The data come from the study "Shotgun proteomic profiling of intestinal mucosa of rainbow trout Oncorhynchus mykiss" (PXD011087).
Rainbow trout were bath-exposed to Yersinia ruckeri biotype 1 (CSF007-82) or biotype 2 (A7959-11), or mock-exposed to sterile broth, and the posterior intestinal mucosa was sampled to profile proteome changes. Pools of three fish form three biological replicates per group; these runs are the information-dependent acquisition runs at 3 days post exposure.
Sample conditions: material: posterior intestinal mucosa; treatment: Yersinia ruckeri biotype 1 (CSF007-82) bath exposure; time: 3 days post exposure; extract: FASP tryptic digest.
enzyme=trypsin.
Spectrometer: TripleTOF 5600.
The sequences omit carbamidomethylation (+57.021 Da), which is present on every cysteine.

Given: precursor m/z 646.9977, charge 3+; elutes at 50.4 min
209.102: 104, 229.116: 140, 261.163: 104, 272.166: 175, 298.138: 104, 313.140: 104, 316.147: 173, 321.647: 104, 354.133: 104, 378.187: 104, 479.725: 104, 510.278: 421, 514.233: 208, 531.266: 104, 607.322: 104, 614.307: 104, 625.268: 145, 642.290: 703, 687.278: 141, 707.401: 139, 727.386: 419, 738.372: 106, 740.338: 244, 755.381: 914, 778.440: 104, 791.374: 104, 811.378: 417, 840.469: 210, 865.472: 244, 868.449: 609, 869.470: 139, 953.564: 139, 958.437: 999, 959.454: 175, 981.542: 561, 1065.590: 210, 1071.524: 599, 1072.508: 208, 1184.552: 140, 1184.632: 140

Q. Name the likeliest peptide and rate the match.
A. RNENQLIIFADDTHPR
Confidence in the match: 99%
Other possibilities: -

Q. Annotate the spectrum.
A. b5-17(2+) (313.140); b5(2+) (321.647); b6(2+) (378.187); y8(2+) (479.725); y4 (510.278); b4 (514.233); b5-17 (625.268); b5 (642.290); a6 (727.386); y6 (740.338); b6 (755.381); y7 (811.378); a7 (840.469); b7 (868.449); y8 (958.437); b8 (981.542); y9 (1071.524)

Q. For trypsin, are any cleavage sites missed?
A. 1, after R1.

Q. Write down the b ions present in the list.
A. b4, b5, b6, b7 and b8.